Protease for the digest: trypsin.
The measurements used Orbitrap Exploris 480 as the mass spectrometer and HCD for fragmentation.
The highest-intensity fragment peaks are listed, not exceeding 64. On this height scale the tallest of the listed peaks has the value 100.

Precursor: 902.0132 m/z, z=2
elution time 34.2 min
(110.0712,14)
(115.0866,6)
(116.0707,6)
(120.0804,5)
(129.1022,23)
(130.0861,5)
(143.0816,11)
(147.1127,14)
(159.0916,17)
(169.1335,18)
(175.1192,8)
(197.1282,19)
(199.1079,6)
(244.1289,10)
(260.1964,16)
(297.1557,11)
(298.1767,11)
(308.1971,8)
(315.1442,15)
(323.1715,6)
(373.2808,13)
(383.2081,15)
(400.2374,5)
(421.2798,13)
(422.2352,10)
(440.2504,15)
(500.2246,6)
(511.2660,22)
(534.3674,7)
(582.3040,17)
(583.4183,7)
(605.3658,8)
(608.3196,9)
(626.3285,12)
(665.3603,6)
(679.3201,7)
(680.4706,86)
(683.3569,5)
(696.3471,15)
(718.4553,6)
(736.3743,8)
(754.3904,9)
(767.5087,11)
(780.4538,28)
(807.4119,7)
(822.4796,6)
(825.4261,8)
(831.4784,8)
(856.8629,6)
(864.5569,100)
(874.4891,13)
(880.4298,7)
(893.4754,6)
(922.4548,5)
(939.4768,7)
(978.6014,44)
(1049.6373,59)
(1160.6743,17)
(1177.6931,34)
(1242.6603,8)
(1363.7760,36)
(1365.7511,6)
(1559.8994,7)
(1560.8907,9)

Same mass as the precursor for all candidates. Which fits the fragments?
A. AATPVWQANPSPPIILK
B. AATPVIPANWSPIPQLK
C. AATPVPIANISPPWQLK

A: AATPVWQANPSPPIILK. b and y ions that find a matching peak: 20 for A, 8 for B and 8 for C.

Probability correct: 99%
Ions assigned:
| m/z | ion |
|---|---|
| 115.09 | a2 |
| 129.10 | y1-18 |
| 130.09 | y1-17 |
| 143.08 | b2 |
| 147.11 | y1 |
| 159.09 | imm. W |
| 169.13 | internal PV-28 |
| 197.13 | internal PV |
| 199.11 | internal TP |
| 244.13 | b3 |
| 260.20 | y2 |
| 298.18 | internal TPV |
| 308.20 | internal PPI |
| 315.14 | internal WQ |
| 323.17 | b4-18 |
| 373.28 | y3 |
| 383.21 | internal PVW |
| 421.28 | internal PPII |
| 422.24 | b5-18 |
| 440.25 | b5 |
| 500.22 | internal WQAN |
| 511.27 | internal PVWQ |
| 534.37 | internal PPIIL |
| 582.30 | internal PVWQA |
| 583.42 | y5 |
| 605.37 | internal PSPPII |
| 608.32 | b6-18 |
| 626.33 | b6 |
| 680.47 | y6 |
| 696.35 | internal PVWQAN |
| 736.37 | b7-18 |
| 754.39 | b7 |
| 767.51 | y7 |
| 780.45 | y14^2 |
| 807.41 | b8-18 |
| 825.43 | b8 |
| 864.56 | y8 |
| 939.48 | b9 |
| 978.60 | y9 |
| 1049.64 | y10 |
| 1160.67 | y11-17 |
| 1177.69 | y11 |
| 1363.78 | y12 |
| 1559.90 | y14 |
| 1560.89 | y14 13C |